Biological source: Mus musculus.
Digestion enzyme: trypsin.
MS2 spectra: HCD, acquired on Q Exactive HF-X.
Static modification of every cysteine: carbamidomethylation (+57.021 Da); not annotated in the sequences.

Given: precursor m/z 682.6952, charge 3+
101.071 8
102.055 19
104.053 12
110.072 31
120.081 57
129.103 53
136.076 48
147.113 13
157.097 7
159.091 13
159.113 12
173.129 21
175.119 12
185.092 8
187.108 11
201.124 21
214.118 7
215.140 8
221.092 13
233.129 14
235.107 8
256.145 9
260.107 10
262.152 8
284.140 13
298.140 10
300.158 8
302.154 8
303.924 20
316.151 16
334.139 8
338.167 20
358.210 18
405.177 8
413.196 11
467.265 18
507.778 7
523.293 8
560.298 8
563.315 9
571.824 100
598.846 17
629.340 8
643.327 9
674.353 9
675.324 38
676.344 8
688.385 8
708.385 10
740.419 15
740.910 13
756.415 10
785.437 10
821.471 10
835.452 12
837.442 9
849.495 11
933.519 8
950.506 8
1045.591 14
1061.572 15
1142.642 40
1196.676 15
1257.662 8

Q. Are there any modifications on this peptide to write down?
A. Nope.

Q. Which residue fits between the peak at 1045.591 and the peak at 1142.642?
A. The spacing of 97.051 matches proline (P), whose residue mass is 97.053.

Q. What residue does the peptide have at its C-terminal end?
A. Lysine, written K.

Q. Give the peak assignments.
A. 147.113 [y1 +K], 358.210 [y3 +PN], 688.385 [y6 +MAK], 835.452 [y7 +F], 1045.591 [y9 +PL], 523.293 [y9++], 1142.642 [y10 +P], 571.824 [y10++], 1257.662 [y11 +D], 629.340 [y11++], 201.124 [b2 +LS], 316.151 [b3 +D], 129.103 [y1-H2O], 563.315 [y10-NH3++], 298.140 [b3-H2O], 173.129 [a2], 214.118 [internal AAA], 300.158 [internal ALD], 334.139 [internal DFA], 405.177 [internal DFAA], 104.053 [Imm-M], 120.081 [Imm-F]

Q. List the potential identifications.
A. {"LSDFAAALDPPLFMAKPNK": "almost certain, 99%"}

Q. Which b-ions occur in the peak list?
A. b2 and b3.

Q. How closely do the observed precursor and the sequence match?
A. With a calculated m/z of 682.6958, the error comes to -0.9 ppm.

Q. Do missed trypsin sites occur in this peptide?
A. There are none.

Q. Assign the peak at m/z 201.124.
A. That peak, m/z 201.124, is b2: the first 2 residues (LS), charge 1+.